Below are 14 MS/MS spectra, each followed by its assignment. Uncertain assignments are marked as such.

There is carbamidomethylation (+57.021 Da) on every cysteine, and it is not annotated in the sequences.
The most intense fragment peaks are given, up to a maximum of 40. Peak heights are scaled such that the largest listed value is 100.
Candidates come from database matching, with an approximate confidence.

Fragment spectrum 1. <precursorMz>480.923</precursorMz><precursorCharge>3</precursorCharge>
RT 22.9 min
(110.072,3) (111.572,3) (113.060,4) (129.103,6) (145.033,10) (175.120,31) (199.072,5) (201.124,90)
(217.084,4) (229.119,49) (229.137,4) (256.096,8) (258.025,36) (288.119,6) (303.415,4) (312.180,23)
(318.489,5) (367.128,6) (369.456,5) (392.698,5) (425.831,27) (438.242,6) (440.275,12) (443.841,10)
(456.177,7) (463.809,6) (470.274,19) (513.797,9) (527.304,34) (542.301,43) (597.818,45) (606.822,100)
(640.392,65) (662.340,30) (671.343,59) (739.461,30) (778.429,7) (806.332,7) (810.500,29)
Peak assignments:
y1+ 175.120
y2+ 312.180
y3+ 440.275
y4+ 527.304
y5+ 640.392
y6+ 739.461
y7+ 810.500
y8++ 470.274
y10++ 542.301
y11++ 606.822
y12++ 671.343
b2+ 229.119
y11-H2O++ 597.818
y12-H2O++ 662.340
a2+ 201.124
internal SE-H2O 199.072
internal SE 217.084
internal SEA 288.119
imm. H 110.072
Call: VEEGSEAVLSKHR
Reliability: high
PTMs: none
Chemical formula: C60H101N19O22
Matched intensity: 79%
Taxon: Homo sapiens

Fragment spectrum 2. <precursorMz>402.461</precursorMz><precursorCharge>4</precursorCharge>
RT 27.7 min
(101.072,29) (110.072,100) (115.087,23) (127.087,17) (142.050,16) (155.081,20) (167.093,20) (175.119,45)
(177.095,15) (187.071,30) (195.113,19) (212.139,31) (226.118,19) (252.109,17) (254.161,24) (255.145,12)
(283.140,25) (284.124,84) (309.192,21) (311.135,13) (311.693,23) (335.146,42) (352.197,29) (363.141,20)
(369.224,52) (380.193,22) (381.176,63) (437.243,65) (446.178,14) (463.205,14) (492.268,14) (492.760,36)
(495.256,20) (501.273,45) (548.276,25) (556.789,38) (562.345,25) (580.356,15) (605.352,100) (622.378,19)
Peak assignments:
y1+ 175.119
y3+ 369.224
y5+ 622.378
y5++ 311.693
y8++ 437.243
y9++ 501.273
b2+ 226.118
b3+ 283.140
b4+ 380.193
y2-H2O+ 254.161
y3-NH3+ 352.197
y5-NH3+ 605.352
y9-NH3++ 492.760
a3+ 255.145
internal GP-CO 127.087
internal GP 155.081
internal PP 195.113
internal GGH 252.109
internal GPPQ[Deamidated] 381.176
imm. Q 101.072
imm. H 110.072
Call: PQGPPQ[Deamidated]QGGHPRPPR
Reliability: medium
Other candidates: PQ[Deamidated]GPPQQGGHPRPPR [very low]; PQGPPQQGGHPRPPR at M+1 [very low]
Taxon: Homo sapiens

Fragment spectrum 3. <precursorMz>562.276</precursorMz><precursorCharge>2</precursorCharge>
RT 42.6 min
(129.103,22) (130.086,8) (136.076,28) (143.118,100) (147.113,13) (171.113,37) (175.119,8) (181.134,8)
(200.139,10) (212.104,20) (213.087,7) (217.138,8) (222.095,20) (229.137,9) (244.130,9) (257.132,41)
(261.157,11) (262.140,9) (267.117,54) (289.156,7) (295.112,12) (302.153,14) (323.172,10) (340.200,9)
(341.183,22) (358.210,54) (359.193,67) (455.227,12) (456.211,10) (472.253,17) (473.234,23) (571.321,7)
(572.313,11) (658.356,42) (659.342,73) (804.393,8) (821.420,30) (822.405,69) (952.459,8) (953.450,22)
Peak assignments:
y1+ 147.113
y2+ 261.157
y3+ 358.210
y4+ 473.234
y5+ 572.313
y6+ 659.342
y7+ 822.405
y8+ 953.450
b2+ 171.113
b3+ 302.153
y1-H2O+ 129.103
y1-NH3+ 130.086
y2-NH3+ 244.130
y3-H2O+ 340.200
y3-NH3+ 341.183
y4-H2O+ 455.227
y4-NH3+ 456.211
y7-H2O+ 804.393
a2+ 143.118
internal PN 212.104
internal N[Deamidated]P 213.087
internal MY-CO 267.117
internal MY 295.112
imm. Y 136.076
Call: GLMYSVN[Deamidated]PNK
Reliability: fairly high
Other candidates: GLMYSVNPN[Deamidated]K [very low]
These differ only in where the modification sits.
PTMs: deamidation on N7
Chemical formula: C49H78N12O16S
Matched intensity: 68%
Taxon: Homo sapiens

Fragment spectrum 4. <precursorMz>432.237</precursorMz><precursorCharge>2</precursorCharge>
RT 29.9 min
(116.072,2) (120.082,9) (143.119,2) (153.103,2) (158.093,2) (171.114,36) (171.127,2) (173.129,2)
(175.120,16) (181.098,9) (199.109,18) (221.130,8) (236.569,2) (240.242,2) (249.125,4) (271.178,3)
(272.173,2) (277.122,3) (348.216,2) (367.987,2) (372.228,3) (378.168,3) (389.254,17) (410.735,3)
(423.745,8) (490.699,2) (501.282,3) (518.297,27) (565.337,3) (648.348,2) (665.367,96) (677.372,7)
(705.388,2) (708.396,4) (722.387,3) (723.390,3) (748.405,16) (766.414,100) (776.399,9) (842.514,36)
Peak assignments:
y1+ 175.120
y3+ 389.254
y4+ 518.297
y5+ 665.367
y6+ 766.414
b2+ 199.109
y1-NH3+ 158.093
y2-NH3+ 271.178
y3-NH3+ 372.228
y6-H2O+ 748.405
b2-H2O+ 181.098
a2+ 171.114
internal TF-CO 221.130
internal TF 249.125
internal FE 277.122
internal TFE 378.168
imm. F 120.082
Call: PTFETLR
Reliability: high
PTMs: none
Chemical formula: C39H62N10O12
Matched intensity: 78%
Taxon: Homo sapiens

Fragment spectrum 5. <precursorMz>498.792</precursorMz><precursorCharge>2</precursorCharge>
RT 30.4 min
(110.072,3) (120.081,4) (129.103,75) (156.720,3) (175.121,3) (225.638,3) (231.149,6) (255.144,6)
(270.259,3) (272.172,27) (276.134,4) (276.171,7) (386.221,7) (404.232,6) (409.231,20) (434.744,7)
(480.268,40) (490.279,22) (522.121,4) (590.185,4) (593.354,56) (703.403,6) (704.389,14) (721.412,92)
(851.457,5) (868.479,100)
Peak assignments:
y1+ 175.121
y2+ 272.172
y3+ 409.231
y4+ 480.268
y5+ 593.354
y6+ 721.412
y7+ 868.479
y7++ 434.744
b2+ 276.171
b3+ 404.232
y2-NH3+ 255.144
y6-NH3+ 704.389
y7-NH3+ 851.457
b3-H2O+ 386.221
parent-NH3++ 490.279
internal FQ 276.134
imm. H 110.072
imm. F 120.081
Call: KFQLAHPR
Reliability: high
PTMs: none
Chemical formula: C46H73N15O10
Matched intensity: 80%
Taxon: Homo sapiens

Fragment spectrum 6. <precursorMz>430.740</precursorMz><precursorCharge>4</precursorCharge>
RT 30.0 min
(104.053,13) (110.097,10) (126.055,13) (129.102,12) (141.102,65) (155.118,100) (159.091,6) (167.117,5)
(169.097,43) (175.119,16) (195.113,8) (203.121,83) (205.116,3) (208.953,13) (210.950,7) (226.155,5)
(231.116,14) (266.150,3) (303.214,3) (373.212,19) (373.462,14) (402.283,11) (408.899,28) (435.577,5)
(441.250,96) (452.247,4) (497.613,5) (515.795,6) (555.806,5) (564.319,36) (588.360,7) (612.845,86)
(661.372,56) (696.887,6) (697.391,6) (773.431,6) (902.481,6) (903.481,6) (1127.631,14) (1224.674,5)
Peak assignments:
y1+ 175.119
y2+ 303.214
y3+ 402.283
y4+ 588.360
y7+ 902.481
y8++ 515.795
y9+ 1127.631
y9++ 564.319
y10+ 1224.674
y10++ 612.845
y10+++ 408.899
y11++ 661.372
y11+++ 441.250
y12++ 696.887
y13++++ 373.212
b2+ 231.116
y9-NH3++ 555.806
a2+ 203.121
internal PA-CO 141.102
internal PP-CO 167.117
internal PA 169.097
internal PP 195.113
internal PK 226.155
internal PAP 266.150
internal PPKE 452.247
imm. M 104.053
imm. W 159.091
y13++++ isotope 373.462
y12++ isotope 697.391
y7+ isotope 903.481
Call: VMPAPPPKENAWVKR
Reliability: high
PTMs: none
Chemical formula: C79H126N22O19S
Matched intensity: 80%
Taxon: Homo sapiens

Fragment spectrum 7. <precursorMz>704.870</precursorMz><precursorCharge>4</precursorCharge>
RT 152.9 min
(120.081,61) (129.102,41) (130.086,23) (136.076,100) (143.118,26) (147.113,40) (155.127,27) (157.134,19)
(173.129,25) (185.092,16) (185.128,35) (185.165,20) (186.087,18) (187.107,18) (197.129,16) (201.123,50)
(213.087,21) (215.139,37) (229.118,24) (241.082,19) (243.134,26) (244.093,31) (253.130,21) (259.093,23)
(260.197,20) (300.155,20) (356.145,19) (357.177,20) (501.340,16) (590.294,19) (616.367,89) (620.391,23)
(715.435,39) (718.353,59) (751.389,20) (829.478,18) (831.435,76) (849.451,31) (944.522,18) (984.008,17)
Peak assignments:
y1+ 147.113
y2+ 260.197
y4+ 501.340
y5+ 616.367
y6+ 715.435
y7+ 829.478
y17++ 984.008
b2+ 259.093
b7+ 849.451
b13++ 751.389
y1-H2O+ 129.102
y1-NH3+ 130.086
b2-H2O+ 241.082
b5-H2O+ 590.294
b6-H2O+ 718.353
b7-H2O+ 831.435
internal PS 185.092
internal EI-CO 215.139
internal EI 243.134
internal EN 244.093
internal PEE 356.145
internal LEN 357.177
Call: EEIVHQLPSNKPEELENNVDQILK at M+1
Reliability: fairly high
PTMs: none
Chemical formula: C122H199N33O43
Matched intensity: 56%
Taxon: Homo sapiens

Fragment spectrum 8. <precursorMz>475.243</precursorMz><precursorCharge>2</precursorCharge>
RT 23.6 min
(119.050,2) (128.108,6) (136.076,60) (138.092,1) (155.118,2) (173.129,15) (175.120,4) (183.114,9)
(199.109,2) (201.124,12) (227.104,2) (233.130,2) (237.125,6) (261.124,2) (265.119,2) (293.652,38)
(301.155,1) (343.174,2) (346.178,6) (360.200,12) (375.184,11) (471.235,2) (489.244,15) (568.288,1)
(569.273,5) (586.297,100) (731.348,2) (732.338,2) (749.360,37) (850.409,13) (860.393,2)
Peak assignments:
y1+ 175.120
y3+ 360.200
y4+ 489.244
y5+ 586.297
y5++ 293.652
y6+ 749.360
y6++ 375.184
y7+ 850.409
b2+ 201.124
y3-NH3+ 343.174
y4-H2O+ 471.235
y5-H2O+ 568.288
y5-NH3+ 569.273
y6-H2O+ 731.348
y6-NH3+ 732.338
b2-H2O+ 183.114
b3-H2O+ 346.178
a2+ 173.129
internal PE-CO 199.109
internal PE 227.104
internal YP-CO 233.130
internal TY-CO 237.125
internal YP 261.124
internal TY 265.119
imm. Y 136.076
Call: VTYPEANR
Reliability: high
PTMs: none
Chemical formula: C41H64N12O14
Matched intensity: 96%
Taxon: Homo sapiens

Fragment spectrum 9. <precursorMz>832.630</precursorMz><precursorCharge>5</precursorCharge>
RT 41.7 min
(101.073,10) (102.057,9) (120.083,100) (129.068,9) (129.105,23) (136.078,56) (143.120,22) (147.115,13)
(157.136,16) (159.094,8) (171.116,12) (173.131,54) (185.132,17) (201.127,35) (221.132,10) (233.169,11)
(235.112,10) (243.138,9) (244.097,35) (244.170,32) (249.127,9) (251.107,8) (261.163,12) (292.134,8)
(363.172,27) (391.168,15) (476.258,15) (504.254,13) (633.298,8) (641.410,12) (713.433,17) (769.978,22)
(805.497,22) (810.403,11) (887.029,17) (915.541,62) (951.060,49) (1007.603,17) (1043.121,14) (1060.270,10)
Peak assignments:
y1+ 147.115
y2+ 261.163
y4++ 244.170
y6+ 641.410
y13++ 713.433
y14++ 769.978
y15++ 805.497
y16++ 887.029
y17++ 915.541
y18++ 951.060
y19++ 1007.603
y20++ 1043.121
b2+ 129.068
b3+ 244.097
b4+ 391.168
b5+ 504.254
b6+ 633.298
y1-H2O+ 129.105
a2+ 101.073
a4+ 363.172
a5+ 476.258
internal VA-CO 143.120
internal AI-CO 157.136
internal VA 171.116
internal TV-CO 173.131
internal AI 185.132
internal TV 201.127
internal YA 235.112
internal LE 243.138
internal SY 251.107
internal AGY 292.134
imm. E 102.057
imm. F 120.083
imm. Y 136.078
Call: AGDFLEAN[Deamidated]YMNLQRSYTVAIAGYALAQMGRLKGPLLNK
Reliability: very low
Other candidates: AGDFLEANYMN[Deamidated]LQRSYTVAIAGYALAQMGRLKGPLLNK [very low]; AGDFLEANYMNLQRSYTVAIAGYALAQMGRLKGPLLNK at M+1 [very low]; AGDFLEANYMNLQ[Deamidated]RSYTVAIAGYALAQMGRLKGPLLNK [very low]
Taxon: Homo sapiens

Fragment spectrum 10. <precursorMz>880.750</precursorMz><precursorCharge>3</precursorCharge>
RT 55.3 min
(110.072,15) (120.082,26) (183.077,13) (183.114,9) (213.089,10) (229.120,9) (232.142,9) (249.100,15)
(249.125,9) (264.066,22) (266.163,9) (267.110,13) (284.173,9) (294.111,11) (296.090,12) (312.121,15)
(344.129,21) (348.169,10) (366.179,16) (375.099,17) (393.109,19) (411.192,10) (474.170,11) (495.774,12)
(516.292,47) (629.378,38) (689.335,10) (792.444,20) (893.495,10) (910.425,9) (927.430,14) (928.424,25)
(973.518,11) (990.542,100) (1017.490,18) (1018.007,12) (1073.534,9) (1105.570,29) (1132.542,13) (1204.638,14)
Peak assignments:
y2+ 232.142
y5+ 516.292
y6+ 629.378
y7+ 792.444
y8+ 893.495
y9+ 990.542
y9++ 495.774
y10+ 1105.570
y11+ 1204.638
b2+ 267.110
b3+ 366.179
b8+ 928.424
y9-NH3+ 973.518
b2-H2O+ 249.100
b3-H2O+ 348.169
internal DP 213.089
internal TF 249.125
imm. H 110.072
imm. F 120.082
Call: EHVYN[Deamidated]GQVMETFVDPTYIGNIGR
Reliability: medium
Other candidates: EHVYNGQ[Deamidated]VMETFVDPTYIGNIGR [very low]
These differ only in where the modification sits.
Taxon: Homo sapiens

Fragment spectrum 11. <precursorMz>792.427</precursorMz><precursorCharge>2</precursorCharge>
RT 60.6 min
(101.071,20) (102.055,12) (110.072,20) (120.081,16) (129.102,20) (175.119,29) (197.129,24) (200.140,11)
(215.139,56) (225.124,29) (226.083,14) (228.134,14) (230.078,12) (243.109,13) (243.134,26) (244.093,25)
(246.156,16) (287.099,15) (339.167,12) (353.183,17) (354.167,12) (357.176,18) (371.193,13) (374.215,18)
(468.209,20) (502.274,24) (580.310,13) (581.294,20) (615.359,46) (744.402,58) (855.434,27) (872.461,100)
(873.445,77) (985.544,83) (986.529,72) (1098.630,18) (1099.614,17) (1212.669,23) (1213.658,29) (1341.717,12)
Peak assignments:
y1+ 175.119
y2+ 246.156
y3+ 374.215
y4+ 502.274
y5+ 615.359
y6+ 744.402
y7+ 873.445
y8+ 986.529
y9+ 1099.614
y10+ 1213.658
y11+ 1341.717
b2+ 243.134
b3+ 371.193
y7-H2O+ 855.434
b2-H2O+ 225.124
b3-H2O+ 353.183
b3-NH3+ 354.167
b4-NH3+ 468.209
b5-H2O+ 580.310
b5-NH3+ 581.294
a1+ 102.055
a2+ 215.139
internal NL-CO 200.140
internal NL 228.134
internal QN 243.109
imm. Q 101.071
Call: ELQNLIQ[Deamidated]ELQQAR
Reliability: medium
Other candidates: ELQN[Deamidated]LIQELQQAR [very low]
These differ only in where the modification sits.
Taxon: Homo sapiens

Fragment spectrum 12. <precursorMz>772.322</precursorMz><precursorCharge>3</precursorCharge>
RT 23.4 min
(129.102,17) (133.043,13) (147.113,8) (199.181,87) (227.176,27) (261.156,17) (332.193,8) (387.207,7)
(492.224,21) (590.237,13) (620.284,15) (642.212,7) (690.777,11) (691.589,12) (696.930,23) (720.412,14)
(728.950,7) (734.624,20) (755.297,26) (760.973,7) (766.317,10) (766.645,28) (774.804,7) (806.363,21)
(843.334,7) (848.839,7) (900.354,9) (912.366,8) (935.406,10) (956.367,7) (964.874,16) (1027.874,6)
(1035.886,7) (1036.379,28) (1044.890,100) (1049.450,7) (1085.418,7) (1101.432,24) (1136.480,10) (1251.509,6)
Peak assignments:
y1+ 147.113
y2+ 261.156
y3+ 332.193
y4+ 492.224
y5+ 620.284
y6+ 806.363
y7+ 935.406
y8+ 1049.450
y9+ 1136.480
y10+ 1251.509
y12++ 774.804
y13++ 843.334
y14++ 900.354
y15++ 964.874
y16++ 1044.890
y16+++ 696.930
y17++ 1101.432
y17+++ 734.624
b2+ 227.176
b3+ 387.207
b9++ 590.237
b11++ 690.777
b12++ 755.297
b14++ 912.366
y1-H2O+ 129.102
y15-NH3++ 956.367
y16-H2O++ 1035.886
y16-NH3++ 1036.379
a2+ 199.181
parent-H2O+++ 766.317
parent-NH3+++ 766.645
imm. C(cam) 133.043
Call: LLCENHHCDSNEWQCANK
Reliability: high
PTMs: only the fixed ones
Chemical formula: C93H139N31O33S3
Matched intensity: 90%
Taxon: Homo sapiens

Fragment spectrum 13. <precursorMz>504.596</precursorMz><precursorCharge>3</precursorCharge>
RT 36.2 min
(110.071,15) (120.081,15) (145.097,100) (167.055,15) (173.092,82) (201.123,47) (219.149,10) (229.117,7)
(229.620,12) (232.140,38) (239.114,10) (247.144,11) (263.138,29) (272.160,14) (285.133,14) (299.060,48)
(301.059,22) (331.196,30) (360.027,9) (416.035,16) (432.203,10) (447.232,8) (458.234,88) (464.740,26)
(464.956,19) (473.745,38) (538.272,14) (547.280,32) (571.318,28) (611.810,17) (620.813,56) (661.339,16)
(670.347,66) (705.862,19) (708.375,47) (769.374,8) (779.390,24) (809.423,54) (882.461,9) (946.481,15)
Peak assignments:
y2+ 232.140
y4+ 458.234
y4++ 229.620
y5+ 571.318
y6+ 708.375
y7+ 809.423
y8+ 946.481
y8++ 473.745
y9++ 547.280
y10++ 620.813
y11++ 670.347
y11+++ 447.232
y12++ 705.862
b2+ 173.092
b3+ 272.160
y8-H2O++ 464.740
y9-H2O++ 538.272
y10-H2O++ 611.810
y11-H2O++ 661.339
a2+ 145.097
internal VF-CO 219.149
internal HT 239.114
internal VF 247.144
internal FH 285.133
internal FFH 432.203
imm. H 110.071
imm. F 120.081
Call: TAVFFHTHLPEGR
Reliability: high
PTMs: none
Chemical formula: C70H102N20O18
Matched intensity: 75%
Taxon: Homo sapiens

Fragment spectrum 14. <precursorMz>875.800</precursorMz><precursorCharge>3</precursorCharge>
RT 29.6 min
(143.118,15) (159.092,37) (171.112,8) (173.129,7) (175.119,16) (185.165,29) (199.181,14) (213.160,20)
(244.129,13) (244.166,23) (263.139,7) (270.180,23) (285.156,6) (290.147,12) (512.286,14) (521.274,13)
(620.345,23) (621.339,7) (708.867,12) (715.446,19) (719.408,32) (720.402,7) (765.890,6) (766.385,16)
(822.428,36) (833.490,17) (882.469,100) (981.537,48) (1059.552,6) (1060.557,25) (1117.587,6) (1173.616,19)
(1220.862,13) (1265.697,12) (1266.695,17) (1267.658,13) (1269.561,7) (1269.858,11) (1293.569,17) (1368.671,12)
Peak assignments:
y2+ 244.166
y4+ 521.274
y5+ 620.345
y6+ 719.408
y7+ 882.469
y8+ 981.537
y11+ 1265.697
b2+ 213.160
b8+ 833.490
b12+ 1173.616
b14++ 708.867
b15++ 765.890
b16++ 822.428
a2+ 185.165
internal GI-CO 143.118
internal GI 171.112
internal VY 263.139
internal GNL 285.156
imm. W 159.092
b15++ isotope 766.385
y11+ isotope 1266.695
Call: LVEGILHAPDAGWGNLVYVVNYPK at M+1
Reliability: fairly high
PTMs: none
Chemical formula: C124H186N30O33
Matched intensity: 67%
Taxon: Homo sapiens

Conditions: Sample: Homo sapiens. The proteins underwent trypsin digestion. Precursors were fragmented using HCD.